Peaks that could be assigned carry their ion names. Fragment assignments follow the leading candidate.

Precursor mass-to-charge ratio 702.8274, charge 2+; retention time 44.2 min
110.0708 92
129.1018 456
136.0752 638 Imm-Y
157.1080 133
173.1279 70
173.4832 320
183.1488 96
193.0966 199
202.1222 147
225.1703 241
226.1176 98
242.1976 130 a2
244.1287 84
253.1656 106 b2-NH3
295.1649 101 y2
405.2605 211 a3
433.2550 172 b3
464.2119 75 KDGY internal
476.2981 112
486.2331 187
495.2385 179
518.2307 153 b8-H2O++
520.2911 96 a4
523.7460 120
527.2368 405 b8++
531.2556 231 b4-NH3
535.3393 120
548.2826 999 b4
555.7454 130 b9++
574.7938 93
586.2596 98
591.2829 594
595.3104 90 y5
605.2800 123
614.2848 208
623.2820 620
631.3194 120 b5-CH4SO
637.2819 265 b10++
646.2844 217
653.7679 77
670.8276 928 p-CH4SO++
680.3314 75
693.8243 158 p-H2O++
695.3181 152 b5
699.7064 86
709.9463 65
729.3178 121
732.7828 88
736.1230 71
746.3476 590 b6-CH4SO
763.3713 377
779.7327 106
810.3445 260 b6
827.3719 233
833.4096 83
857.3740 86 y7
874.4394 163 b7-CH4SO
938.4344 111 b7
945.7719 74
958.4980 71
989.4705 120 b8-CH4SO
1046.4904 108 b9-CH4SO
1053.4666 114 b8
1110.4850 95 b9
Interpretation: RIYDM[Oxidation]DKDGYI
Estimated confidence: high, 99%
Modifications: oxidation on M5
Elemental formula: C61H93N15O21S
Calculated mass: 1403.6391 Da
Mass error: +0.8 ppm
Share of listed intensity explained: 53%
Bonds covered: 8 of 10
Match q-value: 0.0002
Source protein: Calcineurin subunit B type 1 (PPP3R1, P63098)
Taxon: Homo sapiens
Neutral mass: 1403.640 Da

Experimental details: Organism: Homo sapiens. Sample conditions: run type: fraction series; strain: SK-N-MC expressing HLA-A*02:01; material: cells; health: Ewing sarcoma; treatment: interferon gamma; dose: 100 IU/mL; time: 24 h; extract: HLA class I peptides (bb7.2 immunoprecipitation); fraction: 9. Protease: none. Acquired on Orbitrap Fusion with HCD.